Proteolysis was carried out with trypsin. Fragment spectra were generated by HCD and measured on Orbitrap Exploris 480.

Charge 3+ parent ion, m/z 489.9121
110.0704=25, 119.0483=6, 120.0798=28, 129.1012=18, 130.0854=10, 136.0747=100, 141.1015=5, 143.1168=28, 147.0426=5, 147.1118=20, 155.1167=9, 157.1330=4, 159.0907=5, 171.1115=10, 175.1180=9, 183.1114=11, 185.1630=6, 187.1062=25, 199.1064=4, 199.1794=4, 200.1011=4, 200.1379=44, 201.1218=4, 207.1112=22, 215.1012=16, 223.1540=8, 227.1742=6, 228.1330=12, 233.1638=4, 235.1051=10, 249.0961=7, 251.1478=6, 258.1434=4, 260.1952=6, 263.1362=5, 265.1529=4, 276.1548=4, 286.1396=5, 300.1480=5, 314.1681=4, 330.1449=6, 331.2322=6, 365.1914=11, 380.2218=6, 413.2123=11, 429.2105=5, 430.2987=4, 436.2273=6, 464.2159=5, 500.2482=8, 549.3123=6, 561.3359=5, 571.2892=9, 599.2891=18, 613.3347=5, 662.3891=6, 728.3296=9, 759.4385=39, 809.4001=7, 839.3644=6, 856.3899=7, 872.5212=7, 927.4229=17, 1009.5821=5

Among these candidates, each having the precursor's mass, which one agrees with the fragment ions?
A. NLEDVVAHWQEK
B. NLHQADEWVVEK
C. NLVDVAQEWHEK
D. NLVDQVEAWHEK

The answer is NLVDVAQEWHEK, option C. Totals of matched b and y ions: 3 for A, 4 for B, 11 for C and 7 for D.

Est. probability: 0.99
Peak assignments:
- immonium H, 110.07
- y1-H2O+, 129.10
- y1-NH3+, 130.09
- y1+, 147.11
- immonium W, 159.09
- a2+, 200.14
- y3++, 207.11
- b2+, 228.13
- y2-H2O+, 258.14
- y2+, 276.15
- int DVA, 286.14
- y4++, 300.15
- int VDV, 314.17
- y3+, 413.21
- y7++, 464.22
- y4+, 599.29
- y5+, 728.33
- y6-NH3+, 839.36
- y6+, 856.39
- y7+, 927.42